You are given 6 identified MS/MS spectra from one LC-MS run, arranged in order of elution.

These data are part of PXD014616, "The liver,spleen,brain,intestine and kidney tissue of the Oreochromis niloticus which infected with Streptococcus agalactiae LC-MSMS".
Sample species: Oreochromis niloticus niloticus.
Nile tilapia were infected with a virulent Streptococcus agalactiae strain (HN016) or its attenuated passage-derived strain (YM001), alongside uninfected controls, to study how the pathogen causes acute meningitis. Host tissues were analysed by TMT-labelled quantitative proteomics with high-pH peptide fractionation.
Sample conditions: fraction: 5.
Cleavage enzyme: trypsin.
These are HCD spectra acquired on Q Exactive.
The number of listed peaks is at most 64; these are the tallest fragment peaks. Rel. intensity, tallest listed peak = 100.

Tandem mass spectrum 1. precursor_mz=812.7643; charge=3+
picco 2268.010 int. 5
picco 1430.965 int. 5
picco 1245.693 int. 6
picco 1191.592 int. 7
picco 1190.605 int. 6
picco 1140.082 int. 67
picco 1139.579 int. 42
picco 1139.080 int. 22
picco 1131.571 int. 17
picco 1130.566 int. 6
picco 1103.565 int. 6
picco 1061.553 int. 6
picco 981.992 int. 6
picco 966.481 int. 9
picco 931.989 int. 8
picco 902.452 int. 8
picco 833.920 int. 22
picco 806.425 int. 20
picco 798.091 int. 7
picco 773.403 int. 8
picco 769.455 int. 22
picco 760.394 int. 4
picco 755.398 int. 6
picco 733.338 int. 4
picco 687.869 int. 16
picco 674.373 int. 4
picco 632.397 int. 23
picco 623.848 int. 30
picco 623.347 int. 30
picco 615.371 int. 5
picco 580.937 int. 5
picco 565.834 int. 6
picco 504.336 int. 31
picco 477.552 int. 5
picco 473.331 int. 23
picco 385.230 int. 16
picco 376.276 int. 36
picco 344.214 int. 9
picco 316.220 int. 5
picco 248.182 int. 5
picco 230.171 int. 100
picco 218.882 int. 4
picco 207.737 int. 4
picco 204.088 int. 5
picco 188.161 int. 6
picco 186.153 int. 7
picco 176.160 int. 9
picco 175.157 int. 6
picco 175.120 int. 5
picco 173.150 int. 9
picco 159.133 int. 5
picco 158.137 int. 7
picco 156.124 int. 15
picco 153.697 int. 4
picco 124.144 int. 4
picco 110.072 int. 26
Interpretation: [+229.1629]-NQTAEK[+229.1629]DEYEHQQK[+229.1629] via the M+1 peak
Estimated probability: 0.99
Runners-up: none
Protein's organism: Oreochromis niloticus
Precursor neutral mass: 2435.271 Da (M+1 peak)
Stretches of unproven order: Q2-T3, A4-E5, Y9-E10
What each peak is:
imm(H): 110.072
whole tag: 230.171
a1: 316.220
b1: 344.214
y1: 376.276
y4^2+: 385.230
y2: 504.336
b6^2+: 565.834
y3-NH3: 615.371
b7^2+: 623.347
b7^2+ iso1: 623.848
y3: 632.397
b8^2+: 687.869
b9-H2O^2+: 760.394
y4: 769.455
b5: 773.403
prec-H2O^3+: 806.425
b10^2+: 833.920
b11^2+: 902.452
y11^2+: 931.989
b12^2+: 966.481
y6: 1061.553
y7: 1190.605
b7: 1245.693

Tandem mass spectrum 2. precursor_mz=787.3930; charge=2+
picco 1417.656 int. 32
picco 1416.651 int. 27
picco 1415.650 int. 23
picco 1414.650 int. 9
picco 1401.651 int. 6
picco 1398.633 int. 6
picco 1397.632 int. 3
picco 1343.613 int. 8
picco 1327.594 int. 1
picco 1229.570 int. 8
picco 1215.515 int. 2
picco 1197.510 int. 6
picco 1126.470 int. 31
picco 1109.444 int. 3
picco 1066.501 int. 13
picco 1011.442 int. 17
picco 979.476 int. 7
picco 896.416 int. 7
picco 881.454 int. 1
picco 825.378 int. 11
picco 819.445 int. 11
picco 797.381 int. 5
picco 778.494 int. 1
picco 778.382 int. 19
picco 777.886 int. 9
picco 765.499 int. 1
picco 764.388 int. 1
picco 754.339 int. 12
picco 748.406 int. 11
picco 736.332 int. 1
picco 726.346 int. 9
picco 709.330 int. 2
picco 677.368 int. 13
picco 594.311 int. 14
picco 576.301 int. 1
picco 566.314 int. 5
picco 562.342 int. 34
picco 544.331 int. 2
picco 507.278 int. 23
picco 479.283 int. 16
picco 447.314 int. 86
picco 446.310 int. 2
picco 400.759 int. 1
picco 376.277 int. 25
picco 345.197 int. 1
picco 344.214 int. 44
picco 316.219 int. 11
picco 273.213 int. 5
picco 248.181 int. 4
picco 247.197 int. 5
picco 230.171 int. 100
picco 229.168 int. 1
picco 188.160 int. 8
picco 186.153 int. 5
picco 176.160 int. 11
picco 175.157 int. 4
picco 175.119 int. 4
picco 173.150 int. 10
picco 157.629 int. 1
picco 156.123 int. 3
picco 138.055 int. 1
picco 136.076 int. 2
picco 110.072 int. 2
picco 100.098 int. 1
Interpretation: [+229.1629]-NYSC[+57.0215]AADDAK[+229.1629] via the M+1 peak
Estimated probability: 0.99
Runners-up: none
Protein's organism: Oreochromis niloticus
Precursor neutral mass: 1572.771 Da (M+1 peak)
Stretches of unproven order: none
What each peak is:
imm(Y): 136.076
whole tag: 230.171
a1: 316.219
b1: 344.214
y1: 376.277
y2: 447.314
a2: 479.283
b2: 507.278
y3-H2O: 544.331
y3: 562.342
a3: 566.314
b3-H2O: 576.301
b3: 594.311
y4: 677.368
a4: 726.346
b4-H2O: 736.332
y5: 748.406
b4: 754.339
prec-H2O^2+: 777.886
prec-NH3^2+: 778.382
a5: 797.381
y6: 819.445
b5: 825.378
b6: 896.416
y7: 979.476
b7: 1011.442
y8: 1066.501
b8-NH3: 1109.444
b8: 1126.470
b9: 1197.510
y9: 1229.570

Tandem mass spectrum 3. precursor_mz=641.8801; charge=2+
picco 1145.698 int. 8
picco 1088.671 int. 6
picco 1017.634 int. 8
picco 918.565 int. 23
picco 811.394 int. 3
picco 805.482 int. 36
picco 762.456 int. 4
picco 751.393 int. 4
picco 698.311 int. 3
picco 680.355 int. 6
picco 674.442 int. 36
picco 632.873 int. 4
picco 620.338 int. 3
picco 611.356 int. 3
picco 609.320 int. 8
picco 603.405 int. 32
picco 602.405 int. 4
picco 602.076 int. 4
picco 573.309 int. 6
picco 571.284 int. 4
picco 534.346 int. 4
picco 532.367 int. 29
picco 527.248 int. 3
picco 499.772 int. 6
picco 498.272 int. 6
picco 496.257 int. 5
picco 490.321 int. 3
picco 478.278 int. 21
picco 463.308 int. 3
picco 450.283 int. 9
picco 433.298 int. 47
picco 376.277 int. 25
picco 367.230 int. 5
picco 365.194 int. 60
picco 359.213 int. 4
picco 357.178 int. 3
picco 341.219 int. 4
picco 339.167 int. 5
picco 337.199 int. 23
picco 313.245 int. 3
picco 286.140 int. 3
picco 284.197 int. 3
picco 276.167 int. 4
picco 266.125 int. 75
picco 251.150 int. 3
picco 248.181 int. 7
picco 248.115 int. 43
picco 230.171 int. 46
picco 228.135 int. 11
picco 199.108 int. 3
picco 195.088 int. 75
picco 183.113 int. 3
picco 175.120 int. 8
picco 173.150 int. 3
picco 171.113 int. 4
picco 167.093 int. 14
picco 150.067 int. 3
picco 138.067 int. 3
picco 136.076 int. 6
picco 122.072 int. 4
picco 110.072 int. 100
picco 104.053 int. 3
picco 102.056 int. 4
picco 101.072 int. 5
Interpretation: HGAVIMAAVGK[+229.1629]
Estimated probability: 0.99
Runners-up: none
Protein's organism: Oreochromis niloticus
Precursor neutral mass: 1281.746 Da
Stretches of unproven order: none
What each peak is:
imm(M): 104.053
imm(H): 110.072
a2: 167.093
int. AV: 171.113
b2: 195.088
int. GAV: 228.135
whole tag: 230.171
b3-H2O: 248.115
b3: 266.125
int. AVI: 284.197
a4: 337.199
int. GAVI: 341.219
b4: 365.194
y1: 376.277
y2: 433.298
a5: 450.283
b5: 478.278
y3: 532.367
y4: 603.405
b6: 609.320
prec-H2O^2+: 632.873
y5: 674.442
b7: 680.355
b8: 751.393
y6: 805.482
y7: 918.565
y8: 1017.634
y9: 1088.671
y10: 1145.698

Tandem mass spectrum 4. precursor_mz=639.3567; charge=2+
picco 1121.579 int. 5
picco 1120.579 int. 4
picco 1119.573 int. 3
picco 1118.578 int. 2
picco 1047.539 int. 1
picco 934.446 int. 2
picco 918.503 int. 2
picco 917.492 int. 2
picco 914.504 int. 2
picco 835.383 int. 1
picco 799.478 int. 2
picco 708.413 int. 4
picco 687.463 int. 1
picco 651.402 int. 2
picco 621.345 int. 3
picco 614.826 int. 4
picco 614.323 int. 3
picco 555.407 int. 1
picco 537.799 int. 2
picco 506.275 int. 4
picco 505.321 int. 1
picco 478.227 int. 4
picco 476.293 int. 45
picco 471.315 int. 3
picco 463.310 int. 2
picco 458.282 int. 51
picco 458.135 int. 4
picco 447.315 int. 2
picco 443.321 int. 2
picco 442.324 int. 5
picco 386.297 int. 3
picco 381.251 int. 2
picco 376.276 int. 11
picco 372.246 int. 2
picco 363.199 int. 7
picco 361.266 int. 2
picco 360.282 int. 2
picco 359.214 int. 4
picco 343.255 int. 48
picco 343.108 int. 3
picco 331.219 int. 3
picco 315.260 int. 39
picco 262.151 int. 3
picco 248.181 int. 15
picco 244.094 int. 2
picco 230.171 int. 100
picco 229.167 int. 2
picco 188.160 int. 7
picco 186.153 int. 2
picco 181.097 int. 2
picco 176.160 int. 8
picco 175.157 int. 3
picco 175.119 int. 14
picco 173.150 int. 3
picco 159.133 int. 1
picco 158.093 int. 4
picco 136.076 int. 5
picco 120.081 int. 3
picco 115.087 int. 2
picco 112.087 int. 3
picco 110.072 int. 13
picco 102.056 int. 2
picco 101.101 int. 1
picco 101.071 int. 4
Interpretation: [+229.1629]-LVLEDDSTR via the M+1 peak
Estimated probability: 0.99
Runners-up: none
Protein's organism: Oreochromis niloticus
Precursor neutral mass: 1276.699 Da (M+1 peak)
Stretches of unproven order: E4-D5, S7-T8
What each peak is:
imm(E): 102.056
imm(R-NH3): 112.087
y1-NH3: 158.093
y1: 175.119
whole tag: 230.171
a1: 315.260
b1: 343.255
y3: 363.199
b2: 442.324
y4: 478.227
b3: 555.407
b5: 799.478
y7: 835.383
b6: 914.504
y8: 934.446

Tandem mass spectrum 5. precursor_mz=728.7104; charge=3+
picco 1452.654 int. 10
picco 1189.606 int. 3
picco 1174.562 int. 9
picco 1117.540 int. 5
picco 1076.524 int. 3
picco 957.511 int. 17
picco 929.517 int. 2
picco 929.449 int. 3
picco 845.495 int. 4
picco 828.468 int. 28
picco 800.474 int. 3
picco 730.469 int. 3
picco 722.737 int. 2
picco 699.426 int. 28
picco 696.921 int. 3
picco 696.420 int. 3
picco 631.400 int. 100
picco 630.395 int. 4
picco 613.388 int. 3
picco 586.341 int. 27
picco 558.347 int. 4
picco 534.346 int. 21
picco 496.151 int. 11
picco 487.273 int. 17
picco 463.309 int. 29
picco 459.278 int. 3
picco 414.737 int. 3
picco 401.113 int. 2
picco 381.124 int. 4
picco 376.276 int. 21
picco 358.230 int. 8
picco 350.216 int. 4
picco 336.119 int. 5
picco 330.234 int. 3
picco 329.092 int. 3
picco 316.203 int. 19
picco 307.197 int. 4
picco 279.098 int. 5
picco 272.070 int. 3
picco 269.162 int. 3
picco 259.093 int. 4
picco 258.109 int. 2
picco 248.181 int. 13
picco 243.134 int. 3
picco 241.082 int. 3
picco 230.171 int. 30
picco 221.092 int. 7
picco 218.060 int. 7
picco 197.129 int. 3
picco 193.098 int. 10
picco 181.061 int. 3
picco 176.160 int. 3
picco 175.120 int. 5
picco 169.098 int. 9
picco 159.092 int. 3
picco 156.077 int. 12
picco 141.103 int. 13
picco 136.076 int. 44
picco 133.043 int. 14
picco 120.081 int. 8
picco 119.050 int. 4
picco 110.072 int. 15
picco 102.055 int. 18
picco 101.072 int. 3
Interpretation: [+229.1629]-QEVLEEC[+57.0215]GYDVPASK[+229.1629] via the M+2 peak
Estimated probability: 0.99
Runners-up: none
Protein's organism: Oreochromis niloticus
Precursor neutral mass: 2183.109 Da (M+2 peak)
Stretches of unproven order: none
What each peak is:
imm(Q): 101.072
imm(E): 102.055
imm(C(cam)): 133.043
imm(Y): 136.076
int. PA-CO: 141.103
int. PA: 169.098
int. GY-CO: 193.098
int. VP: 197.129
int. C[+57.0215]G: 218.060
int. GY: 221.092
whole tag: 230.171
int. EE-H2O: 241.082
int. LE: 243.134
int. EE: 259.093
int. YD: 279.098
y4-H2O^2+: 307.197
y4^2+: 316.203
a1: 330.234
int. GYD: 336.119
b1: 358.230
y1: 376.276
int. C[+57.0215]GY: 381.124
y6-NH3^2+: 414.737
a2: 459.278
y2: 463.309
b2: 487.273
int. C[+57.0215]GYD: 496.151
y3: 534.346
a3: 558.347
b3: 586.341
y4-H2O: 613.388
y4: 631.400
b4: 699.426
y5: 730.469
a5: 800.474
b5: 828.468
y6: 845.495
a6: 929.517
b6: 957.511
b7: 1117.540
b8: 1174.562
b10: 1452.654

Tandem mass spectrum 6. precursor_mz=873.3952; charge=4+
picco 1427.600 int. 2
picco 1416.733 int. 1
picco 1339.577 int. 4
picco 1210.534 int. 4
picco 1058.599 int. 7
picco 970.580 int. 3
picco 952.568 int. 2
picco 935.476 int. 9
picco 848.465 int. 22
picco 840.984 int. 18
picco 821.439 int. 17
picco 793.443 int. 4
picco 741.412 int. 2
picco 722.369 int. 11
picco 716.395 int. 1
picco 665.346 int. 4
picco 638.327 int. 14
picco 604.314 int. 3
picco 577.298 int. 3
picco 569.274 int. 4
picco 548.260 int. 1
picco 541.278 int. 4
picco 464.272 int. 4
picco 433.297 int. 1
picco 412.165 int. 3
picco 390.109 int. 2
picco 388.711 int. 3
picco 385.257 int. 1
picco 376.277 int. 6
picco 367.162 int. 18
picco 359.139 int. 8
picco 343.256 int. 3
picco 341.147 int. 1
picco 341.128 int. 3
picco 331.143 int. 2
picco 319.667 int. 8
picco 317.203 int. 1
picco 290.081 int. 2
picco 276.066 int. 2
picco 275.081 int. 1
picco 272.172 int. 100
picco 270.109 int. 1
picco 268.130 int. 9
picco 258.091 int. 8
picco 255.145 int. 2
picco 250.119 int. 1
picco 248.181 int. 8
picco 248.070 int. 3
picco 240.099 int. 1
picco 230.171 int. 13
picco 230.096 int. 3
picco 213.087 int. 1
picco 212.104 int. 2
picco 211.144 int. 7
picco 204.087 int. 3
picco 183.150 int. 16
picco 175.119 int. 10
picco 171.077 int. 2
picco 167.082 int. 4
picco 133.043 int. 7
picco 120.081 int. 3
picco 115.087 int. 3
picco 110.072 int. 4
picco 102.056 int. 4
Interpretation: [+229.1629]-SFSNGVNC[+57.0215]DESC[+57.0215]EQTEPC[+57.0215]TPIPLPPGDPR via the M+1 peak
Estimated probability: 0.95
Runners-up: none
Protein's organism: Oreochromis niloticus
Precursor neutral mass: 3489.552 Da (M+1 peak)
Stretches of unproven order: S3-N4, C8-D9, S11-E16, P17-T19, P20-I21, P22-L23, P25-D27
What each peak is:
imm(E): 102.056
imm(F): 120.081
imm(C(cam)): 133.043
y1: 175.119
int. PI-CO: 183.150
int. PI: 211.144
int. DP: 213.087
int. PC[+57.0215]-CO: 230.096
whole tag: 230.171
int. SC[+57.0215]: 248.070
y2-NH3: 255.145
int. PC[+57.0215]: 258.091
int. PGD: 270.109
y2: 272.172
int. NC[+57.0215]: 275.081
int. C[+57.0215]D: 276.066
int. C[+57.0215]E: 290.081
b1: 317.203
y6^2+: 319.667
int. PC[+57.0215]T-H2O: 341.128
int. PC[+57.0215]T: 359.139
int. PPGD: 367.162
int. NC[+57.0215]D: 390.109
b2: 464.272
y5: 541.278
int. PC[+57.0215]TPI: 569.274
int. PLPPGD: 577.298
y6: 638.327
b4: 665.346
b5: 722.369
a6: 793.443
b6: 821.439
y8: 848.465
b7: 935.476
y10: 1058.599
b9: 1210.534
b10: 1339.577
y13: 1416.733